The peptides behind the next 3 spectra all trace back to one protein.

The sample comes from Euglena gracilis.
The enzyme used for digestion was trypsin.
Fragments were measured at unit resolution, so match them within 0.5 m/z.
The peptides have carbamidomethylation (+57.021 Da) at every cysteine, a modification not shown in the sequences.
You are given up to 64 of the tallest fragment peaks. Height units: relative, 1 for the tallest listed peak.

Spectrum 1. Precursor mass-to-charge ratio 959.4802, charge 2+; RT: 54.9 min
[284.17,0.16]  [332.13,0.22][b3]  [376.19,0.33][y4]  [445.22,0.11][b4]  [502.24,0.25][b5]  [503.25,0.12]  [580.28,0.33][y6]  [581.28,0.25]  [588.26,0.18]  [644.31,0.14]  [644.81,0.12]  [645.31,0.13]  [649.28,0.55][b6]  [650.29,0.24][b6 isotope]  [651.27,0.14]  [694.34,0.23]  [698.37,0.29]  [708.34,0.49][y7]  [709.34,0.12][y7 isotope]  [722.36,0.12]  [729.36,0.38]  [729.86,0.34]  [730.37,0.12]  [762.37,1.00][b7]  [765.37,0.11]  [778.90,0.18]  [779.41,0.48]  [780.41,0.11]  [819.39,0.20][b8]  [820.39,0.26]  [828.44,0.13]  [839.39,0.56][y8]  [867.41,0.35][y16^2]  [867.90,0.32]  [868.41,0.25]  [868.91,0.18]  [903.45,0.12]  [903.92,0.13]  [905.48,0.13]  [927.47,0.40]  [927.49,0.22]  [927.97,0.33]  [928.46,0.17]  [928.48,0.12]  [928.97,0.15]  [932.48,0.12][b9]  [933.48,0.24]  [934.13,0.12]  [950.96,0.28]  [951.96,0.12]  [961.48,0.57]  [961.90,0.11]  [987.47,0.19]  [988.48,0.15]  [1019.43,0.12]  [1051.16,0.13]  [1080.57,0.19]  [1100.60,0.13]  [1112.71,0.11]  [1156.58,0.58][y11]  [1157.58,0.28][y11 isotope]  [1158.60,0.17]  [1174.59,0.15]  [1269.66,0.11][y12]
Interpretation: LAM[+15.9949]LGM[+15.9949]LGLFMQGFATGK
How sure: 99%
Competing matches: none in contention

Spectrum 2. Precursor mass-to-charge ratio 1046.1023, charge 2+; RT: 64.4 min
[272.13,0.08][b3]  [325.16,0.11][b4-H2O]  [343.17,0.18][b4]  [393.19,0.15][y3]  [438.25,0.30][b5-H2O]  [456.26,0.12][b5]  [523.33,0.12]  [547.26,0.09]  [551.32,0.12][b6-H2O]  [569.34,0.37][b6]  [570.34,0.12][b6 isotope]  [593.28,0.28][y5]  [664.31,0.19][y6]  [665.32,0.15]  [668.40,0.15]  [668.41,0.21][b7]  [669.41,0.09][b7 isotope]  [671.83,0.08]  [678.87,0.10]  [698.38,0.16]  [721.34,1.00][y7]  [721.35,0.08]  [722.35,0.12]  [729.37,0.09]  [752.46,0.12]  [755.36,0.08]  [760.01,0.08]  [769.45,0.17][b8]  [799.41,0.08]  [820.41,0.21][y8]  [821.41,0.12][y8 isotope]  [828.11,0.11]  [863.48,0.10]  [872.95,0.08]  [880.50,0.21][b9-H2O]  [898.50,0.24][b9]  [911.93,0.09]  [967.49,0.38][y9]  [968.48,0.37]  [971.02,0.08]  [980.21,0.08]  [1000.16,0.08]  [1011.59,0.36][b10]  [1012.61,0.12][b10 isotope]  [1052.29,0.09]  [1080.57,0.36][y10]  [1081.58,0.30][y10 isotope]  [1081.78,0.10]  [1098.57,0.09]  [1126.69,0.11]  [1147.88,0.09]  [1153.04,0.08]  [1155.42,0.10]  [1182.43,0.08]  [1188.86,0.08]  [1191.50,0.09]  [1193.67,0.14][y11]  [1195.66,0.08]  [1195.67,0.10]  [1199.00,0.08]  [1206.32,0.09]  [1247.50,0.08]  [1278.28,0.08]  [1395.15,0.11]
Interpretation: SIAAILVTEILFVGAAEAFR
How sure: 99%
Competing matches: none in contention

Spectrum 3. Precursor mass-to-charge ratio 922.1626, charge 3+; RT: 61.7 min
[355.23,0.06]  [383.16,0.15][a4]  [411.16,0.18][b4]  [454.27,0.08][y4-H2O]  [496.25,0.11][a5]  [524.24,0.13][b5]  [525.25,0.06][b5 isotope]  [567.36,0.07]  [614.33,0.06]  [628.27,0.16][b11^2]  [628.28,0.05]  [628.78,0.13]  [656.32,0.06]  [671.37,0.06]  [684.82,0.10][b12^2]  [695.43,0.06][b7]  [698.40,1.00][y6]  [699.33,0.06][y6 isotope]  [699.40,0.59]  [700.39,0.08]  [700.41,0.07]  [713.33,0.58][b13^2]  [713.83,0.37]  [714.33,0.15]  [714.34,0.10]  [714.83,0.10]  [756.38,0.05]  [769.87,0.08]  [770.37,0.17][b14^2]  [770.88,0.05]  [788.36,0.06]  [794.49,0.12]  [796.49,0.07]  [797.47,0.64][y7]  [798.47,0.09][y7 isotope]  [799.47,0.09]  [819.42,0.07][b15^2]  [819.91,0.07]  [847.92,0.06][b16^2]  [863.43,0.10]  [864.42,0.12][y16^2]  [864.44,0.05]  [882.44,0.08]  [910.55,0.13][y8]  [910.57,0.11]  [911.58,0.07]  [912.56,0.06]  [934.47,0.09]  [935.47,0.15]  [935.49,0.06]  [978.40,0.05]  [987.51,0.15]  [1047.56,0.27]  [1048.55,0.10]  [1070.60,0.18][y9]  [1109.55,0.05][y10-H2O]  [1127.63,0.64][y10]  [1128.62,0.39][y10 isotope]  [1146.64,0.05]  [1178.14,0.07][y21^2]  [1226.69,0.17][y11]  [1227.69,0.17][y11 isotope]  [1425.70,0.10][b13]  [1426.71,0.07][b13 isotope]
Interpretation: [-17.0265]-QGEIINGRWAM[+15.9949]LGIVGCIVPELLAR
How sure: 99%
Competing matches: none in contention

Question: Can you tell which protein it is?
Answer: Chloroplast light-harvesting complex II protein Lhcbm3 (A4QPH9).

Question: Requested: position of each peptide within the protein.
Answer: LAMLGMLGLFMQGFATGK (42-59), QGEIINGRWAMLGIVGCIVPELLAR (151-175), SIAAILVTEILFVGAAEAFR (212-231).

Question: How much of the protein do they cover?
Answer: Of 244 residues, they cover 63 (26%).